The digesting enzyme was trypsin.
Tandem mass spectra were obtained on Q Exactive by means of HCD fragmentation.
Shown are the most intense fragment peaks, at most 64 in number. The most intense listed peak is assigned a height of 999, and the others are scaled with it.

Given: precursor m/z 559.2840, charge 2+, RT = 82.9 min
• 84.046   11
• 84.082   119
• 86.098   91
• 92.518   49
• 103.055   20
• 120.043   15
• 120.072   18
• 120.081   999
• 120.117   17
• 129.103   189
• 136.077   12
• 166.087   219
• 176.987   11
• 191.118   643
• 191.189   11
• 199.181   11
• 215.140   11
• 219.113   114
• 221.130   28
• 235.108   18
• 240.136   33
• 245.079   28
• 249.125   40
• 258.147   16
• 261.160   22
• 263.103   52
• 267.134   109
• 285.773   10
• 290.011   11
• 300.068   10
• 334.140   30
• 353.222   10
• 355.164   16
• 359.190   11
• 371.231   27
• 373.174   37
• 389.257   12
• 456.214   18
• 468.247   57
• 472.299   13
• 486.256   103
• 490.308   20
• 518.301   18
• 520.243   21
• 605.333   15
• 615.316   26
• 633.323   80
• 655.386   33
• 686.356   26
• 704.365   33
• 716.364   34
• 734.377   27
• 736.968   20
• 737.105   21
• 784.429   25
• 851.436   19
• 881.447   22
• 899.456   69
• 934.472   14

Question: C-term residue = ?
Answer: Residue: phenylalanine (F).

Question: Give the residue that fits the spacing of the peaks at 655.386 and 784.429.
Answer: The residue mass of glutamate (E) is 129.043, which matches the gap of 129.043.

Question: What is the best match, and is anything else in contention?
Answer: AFDEKLFTF, probability 0.99

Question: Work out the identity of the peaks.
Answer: 120.081 immonium F | 191.118 a2 | 166.087 y1 | 84.082 immonium K-NH3 | 219.113 b2 | 267.134 y2 | 486.256 internal DEKL | 86.098 immonium L/I | 899.456 y7 | 263.103 internal FD | 249.125 y2-H2O | 373.174 internal DEK | 704.365 b6 | 655.386 y5 | 240.136 internal EK-H2O | 334.140 b3 | 245.079 internal DE | 371.231 internal EKL | 686.356 b6-H2O | 784.429 y6 | 261.160 internal LF | 881.447 y7-H2O | 520.243 internal FDEK | 490.308 internal KLFT | 851.436 b7 | 235.108 internal FD-CO | 518.301 internal EKLF | 355.164 internal DEK-H2O | 258.147 internal EK | 934.472 b8-H2O | 389.257 internal KLF | 84.046 immonium E-H2O | 353.222 internal EKL-H2O

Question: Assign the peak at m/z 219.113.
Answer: The ion at m/z 219.113 is b2, corresponding to the first 2 residues (AF), charge 1+.